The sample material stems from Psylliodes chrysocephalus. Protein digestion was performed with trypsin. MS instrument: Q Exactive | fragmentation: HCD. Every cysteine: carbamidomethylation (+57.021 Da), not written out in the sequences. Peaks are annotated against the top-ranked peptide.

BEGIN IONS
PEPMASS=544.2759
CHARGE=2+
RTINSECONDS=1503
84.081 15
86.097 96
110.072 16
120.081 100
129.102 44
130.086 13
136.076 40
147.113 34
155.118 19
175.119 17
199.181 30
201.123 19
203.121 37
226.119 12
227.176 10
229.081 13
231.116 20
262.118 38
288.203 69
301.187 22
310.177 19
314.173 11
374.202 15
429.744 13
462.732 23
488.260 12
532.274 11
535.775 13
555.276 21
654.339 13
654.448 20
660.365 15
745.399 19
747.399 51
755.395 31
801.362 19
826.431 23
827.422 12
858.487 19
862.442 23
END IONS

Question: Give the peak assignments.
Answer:
- y1 +K, 147.113
- y2 +Y, 310.177
- y5 +SSA, 555.276
- y6 +V, 654.339
- y7 +T, 755.395
- y8 +A, 826.431
- b3 +GGF, 262.118
- y1-H2O, 129.102
- y1-NH3, 130.086
- K-NH3 immonium, 84.081
- F immonium, 120.081
- Y immonium, 136.076

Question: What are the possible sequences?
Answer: GGFATVSSAYK (confidence 99%)

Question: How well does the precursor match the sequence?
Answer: By calculation the m/z is 544.2746, which means an error of +2.5 ppm.

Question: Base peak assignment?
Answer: Ion F immonium is the peak at m/z 120.081: the immonium ion of phenylalanine.